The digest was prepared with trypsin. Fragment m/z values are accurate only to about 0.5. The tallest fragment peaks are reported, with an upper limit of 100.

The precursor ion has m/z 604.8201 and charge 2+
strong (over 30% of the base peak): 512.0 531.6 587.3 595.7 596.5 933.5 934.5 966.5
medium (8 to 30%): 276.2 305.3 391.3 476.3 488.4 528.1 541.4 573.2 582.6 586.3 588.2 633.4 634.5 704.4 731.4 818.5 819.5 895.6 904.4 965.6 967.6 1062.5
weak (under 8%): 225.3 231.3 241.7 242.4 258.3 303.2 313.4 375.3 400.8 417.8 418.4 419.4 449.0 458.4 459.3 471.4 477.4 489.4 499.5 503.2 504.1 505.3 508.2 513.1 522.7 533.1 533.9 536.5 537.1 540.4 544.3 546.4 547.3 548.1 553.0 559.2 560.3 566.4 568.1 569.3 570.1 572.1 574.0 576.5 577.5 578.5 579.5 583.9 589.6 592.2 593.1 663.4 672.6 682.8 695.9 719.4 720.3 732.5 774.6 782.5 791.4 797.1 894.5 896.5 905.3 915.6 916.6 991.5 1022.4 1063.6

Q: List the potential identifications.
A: FKDNASQLSAK
Match probability: 0.99

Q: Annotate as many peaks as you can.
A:
* 305.3 = y3
* 418.4 = y4
* 546.4 = y5
* 633.4 = y6
* 704.4 = y7
* 818.5 = y8
* 933.5 = y9
* 531.6 = y10++
* 276.2 = b2
* 391.3 = b3
* 663.4 = b6
* 791.4 = b7
* 904.4 = b8
* 991.5 = b9
* 1062.5 = b10
* 488.4 = b4-NH3
* 559.2 = b5-NH3
* 595.7 = precursor-H2O++
* 489.4 = b4-NH3 13C
* 634.5 = y6 13C
* 905.3 = b8 13C
* 934.5 = y9 13C
* 1063.6 = b10 13C

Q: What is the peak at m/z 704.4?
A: m/z 704.4 represents y7, namely the last 7 residues (ASQLSAK), charge 1+.